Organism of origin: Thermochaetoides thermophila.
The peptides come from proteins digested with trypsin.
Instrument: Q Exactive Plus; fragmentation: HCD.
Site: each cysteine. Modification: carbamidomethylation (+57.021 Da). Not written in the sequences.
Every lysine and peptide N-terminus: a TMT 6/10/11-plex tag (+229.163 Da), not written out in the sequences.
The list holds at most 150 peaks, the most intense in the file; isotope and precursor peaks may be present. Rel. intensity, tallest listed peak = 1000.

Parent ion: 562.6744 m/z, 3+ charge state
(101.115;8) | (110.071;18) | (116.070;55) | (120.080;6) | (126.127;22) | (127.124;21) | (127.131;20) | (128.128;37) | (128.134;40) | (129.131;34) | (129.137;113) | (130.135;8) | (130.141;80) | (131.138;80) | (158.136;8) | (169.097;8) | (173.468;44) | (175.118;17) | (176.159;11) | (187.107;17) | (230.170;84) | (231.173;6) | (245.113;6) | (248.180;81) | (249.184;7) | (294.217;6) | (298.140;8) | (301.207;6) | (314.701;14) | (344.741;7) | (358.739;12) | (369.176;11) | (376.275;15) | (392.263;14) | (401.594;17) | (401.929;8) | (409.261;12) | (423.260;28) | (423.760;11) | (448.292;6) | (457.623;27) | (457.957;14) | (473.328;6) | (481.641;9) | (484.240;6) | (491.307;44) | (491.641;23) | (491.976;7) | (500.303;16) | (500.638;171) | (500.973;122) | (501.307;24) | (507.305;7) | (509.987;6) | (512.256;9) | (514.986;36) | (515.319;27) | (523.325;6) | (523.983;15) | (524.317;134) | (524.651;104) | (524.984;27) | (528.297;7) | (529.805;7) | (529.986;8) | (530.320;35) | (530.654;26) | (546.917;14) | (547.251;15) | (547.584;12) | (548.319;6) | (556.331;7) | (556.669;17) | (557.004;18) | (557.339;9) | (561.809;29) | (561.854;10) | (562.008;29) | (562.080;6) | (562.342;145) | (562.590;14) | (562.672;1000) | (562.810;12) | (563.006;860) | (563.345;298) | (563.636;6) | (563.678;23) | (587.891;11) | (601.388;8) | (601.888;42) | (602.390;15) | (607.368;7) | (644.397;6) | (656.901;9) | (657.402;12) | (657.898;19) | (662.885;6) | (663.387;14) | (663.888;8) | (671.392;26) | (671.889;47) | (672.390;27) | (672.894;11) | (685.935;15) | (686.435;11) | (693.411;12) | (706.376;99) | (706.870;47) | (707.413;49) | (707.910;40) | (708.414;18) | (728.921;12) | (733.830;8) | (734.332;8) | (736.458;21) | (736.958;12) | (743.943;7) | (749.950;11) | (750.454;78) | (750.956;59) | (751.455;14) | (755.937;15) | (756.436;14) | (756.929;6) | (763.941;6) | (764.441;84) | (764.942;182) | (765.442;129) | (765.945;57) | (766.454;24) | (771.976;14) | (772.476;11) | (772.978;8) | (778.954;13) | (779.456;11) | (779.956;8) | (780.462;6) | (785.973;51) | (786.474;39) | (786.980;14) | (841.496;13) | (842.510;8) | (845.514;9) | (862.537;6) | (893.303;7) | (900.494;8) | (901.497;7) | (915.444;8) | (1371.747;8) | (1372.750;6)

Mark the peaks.
116.070 y1 +P
187.107 y2 +A
484.240 y5 +PAE
841.496 y6 +K
294.217 b1++ +K
358.739 b2++ +E
845.514 b3 +E
423.260 b3++
601.888 b4++ +K
685.935 b6++ +PA
750.454 b7++ +E
785.973 b8++ +A
169.097 y2-H2O
298.140 y3-H2O
369.176 y4-H2O
556.669 prec-H2O+++
562.672 prec+++
230.170 cleaved tag
126.127 reporter ion
127.124 reporter ion
127.131 reporter ion
128.128 reporter ion
128.134 reporter ion
129.131 reporter ion
129.137 reporter ion
130.135 reporter ion
130.141 reporter ion
131.138 reporter ion
231.173 cleaved tag M+1
423.760 b3++ M+1
557.004 prec-H2O+++ M+1
557.339 prec-H2O+++ M+2
563.006 prec+++ M+1
563.345 prec+++ M+2
563.678 prec+++ M+3
602.390 b4++ M+1
686.435 b6++ M+1
750.956 b7++ M+1
751.455 b7++ M+2
786.474 b8++ M+1
786.980 b8++ M+2

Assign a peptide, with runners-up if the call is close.
KEEKPAEAP
Confidence: high

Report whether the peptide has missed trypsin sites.
1, namely after K1.

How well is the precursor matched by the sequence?
The m/z calculates to 562.6729, so the error is +2.7 ppm.

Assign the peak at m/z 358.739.
That peak, m/z 358.739, is b2++: the first 2 residues (KE), charge 2+.